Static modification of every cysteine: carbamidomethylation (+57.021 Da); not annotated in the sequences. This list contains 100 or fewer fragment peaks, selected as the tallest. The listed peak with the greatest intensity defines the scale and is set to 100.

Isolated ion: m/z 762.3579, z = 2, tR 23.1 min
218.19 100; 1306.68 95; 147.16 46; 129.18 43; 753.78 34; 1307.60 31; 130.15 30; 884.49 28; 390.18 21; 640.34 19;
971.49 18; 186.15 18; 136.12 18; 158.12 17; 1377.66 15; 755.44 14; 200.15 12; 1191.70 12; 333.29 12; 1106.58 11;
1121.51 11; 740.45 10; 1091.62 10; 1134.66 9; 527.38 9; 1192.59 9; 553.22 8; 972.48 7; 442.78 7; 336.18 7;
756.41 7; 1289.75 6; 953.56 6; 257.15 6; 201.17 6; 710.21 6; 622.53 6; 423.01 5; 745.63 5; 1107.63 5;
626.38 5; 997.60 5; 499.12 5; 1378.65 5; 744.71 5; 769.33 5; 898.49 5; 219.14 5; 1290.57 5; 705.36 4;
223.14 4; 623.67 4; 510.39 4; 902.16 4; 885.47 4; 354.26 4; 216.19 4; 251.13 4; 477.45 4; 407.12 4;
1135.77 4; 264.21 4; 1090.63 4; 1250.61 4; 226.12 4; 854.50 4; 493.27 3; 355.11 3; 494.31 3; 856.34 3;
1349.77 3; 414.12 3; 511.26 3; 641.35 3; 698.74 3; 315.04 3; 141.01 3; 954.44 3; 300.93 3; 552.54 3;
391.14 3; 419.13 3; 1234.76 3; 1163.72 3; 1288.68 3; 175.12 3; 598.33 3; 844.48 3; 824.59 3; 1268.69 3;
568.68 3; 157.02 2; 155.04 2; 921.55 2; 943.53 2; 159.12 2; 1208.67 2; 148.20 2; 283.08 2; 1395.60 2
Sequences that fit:
* NAANRVEESYGDAK	0.99
Mods: none
Error: +0.0 ppm
Measured neutral mass: 1522.701 Da
Fragment ions:
| m/z | ion |
|---|---|
| 129.18 | y1-H2O |
| 136.12 | immonium Y |
| 147.16 | y1 |
| 158.12 | a2 |
| 186.15 | b2 |
| 200.15 | y2-H2O |
| 218.19 | y2 |
| 257.15 | b3 |
| 333.29 | y3 |
| 354.26 | b4-NH3 |
| 390.18 | y4 |
| 391.14 | y4 13C |
| 510.39 | b5-NH3 |
| 527.38 | b5 |
| 553.22 | y5 |
| 598.33 | a6 |
| 626.38 | b6 |
| 640.34 | y6 |
| 641.35 | y6 13C |
| 705.36 | y13^2+ |
| 753.78 | prec-H2O^2+ |
| 755.44 | b7 |
| 756.41 | b7 13C |
| 769.33 | y7 |
| 884.49 | b8 |
| 885.47 | b8 13C |
| 898.49 | y8 |
| 943.53 | a9 |
| 953.56 | b9-H2O |
| 971.49 | b9 |
| 972.48 | b9 13C |
| 1106.58 | a10 |
| 1134.66 | b10 |
| 1135.77 | b10 13C |
| 1191.70 | b11 |
| 1192.59 | b11 13C |
| 1250.61 | y11-NH3 |
| 1288.68 | b12-H2O |
| 1306.68 | b12 |
| 1307.60 | b12 13C |
| 1377.66 | b13 |
| 1378.65 | b13 13C |

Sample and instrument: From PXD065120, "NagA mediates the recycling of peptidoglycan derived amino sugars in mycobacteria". Species sampled: Mycolicibacterium smegmatis. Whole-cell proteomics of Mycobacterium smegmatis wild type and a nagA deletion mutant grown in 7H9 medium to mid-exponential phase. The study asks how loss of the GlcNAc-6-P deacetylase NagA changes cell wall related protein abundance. The sample: material: whole cells; medium: Middlebrook 7H9; time: mid-exponential phase (OD600 0.8); genotype: wild type. The protease here was trypsin. Mass spectrometer: Orbitrap Fusion. Fragments were measured at unit resolution, so match them within 0.5 m/z.